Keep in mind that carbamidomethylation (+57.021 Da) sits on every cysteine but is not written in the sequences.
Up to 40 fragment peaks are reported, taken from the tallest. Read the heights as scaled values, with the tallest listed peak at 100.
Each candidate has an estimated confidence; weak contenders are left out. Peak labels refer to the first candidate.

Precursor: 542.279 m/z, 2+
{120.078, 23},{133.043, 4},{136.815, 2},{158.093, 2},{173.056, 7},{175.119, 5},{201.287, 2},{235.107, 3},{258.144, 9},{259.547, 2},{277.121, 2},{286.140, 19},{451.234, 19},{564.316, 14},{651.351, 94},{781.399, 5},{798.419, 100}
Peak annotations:
- 175.119: y1
- 451.234: y3
- 564.316: y4
- 651.351: y5
- 798.419: y6
- 173.056: b2
- 286.140: b3
- 158.093: y1-NH3
- 781.399: y6-NH3
- 258.144: a3
- 235.107: internal FS
- 277.121: internal LM[Dioxidation]
Peptide call: DGLFSILM[Dioxidation]R [85%]
Modified residues: dioxidation on M8 | Explained intensity: 89% | Bonds covered: 6 of 8 | Source protein: Male fertility factor kl5 (kl-5, Q5LJN5) | Protein positions: 2274-2282

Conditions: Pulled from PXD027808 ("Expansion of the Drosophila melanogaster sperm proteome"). Source species: Drosophila melanogaster. Sample details: strain: w1118; material: sperm from seminal vesicles; time: 7 days old; medium: cornmeal medium. Enzyme used for proteolysis: trypsin. Source instrument: Q Exactive.